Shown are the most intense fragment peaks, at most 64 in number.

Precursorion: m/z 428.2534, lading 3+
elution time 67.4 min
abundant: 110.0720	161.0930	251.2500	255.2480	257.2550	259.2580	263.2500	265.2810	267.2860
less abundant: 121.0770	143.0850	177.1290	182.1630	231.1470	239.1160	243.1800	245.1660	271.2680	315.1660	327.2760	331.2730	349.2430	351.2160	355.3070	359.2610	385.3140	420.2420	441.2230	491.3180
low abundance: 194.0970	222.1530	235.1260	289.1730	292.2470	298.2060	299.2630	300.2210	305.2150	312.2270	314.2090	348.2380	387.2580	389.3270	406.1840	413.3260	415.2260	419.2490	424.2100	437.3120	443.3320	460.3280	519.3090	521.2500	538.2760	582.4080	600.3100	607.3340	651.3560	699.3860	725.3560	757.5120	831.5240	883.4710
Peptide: [+304.2071]-DVLIPHER
Estimated probability: 0.95
Molecular formula: C51[13C]7H96N14[15N]2O16 | Matched intensity: 16% | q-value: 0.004 | Observed mass: 1281.738 Da
Matched peaks:
ion	m/z
Imm-H	110.0720
cleaved tag	305.2150
b1	420.2420
y3	441.2230
a2	491.3180
b2	519.3090
y4-17	521.2500
y4	538.2760
y5	651.3560

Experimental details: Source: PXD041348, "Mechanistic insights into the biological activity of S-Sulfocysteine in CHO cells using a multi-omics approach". Species: Cricetulus griseus. The digesting enzyme was trypsin. The spectra were recorded on timsTOF Pro.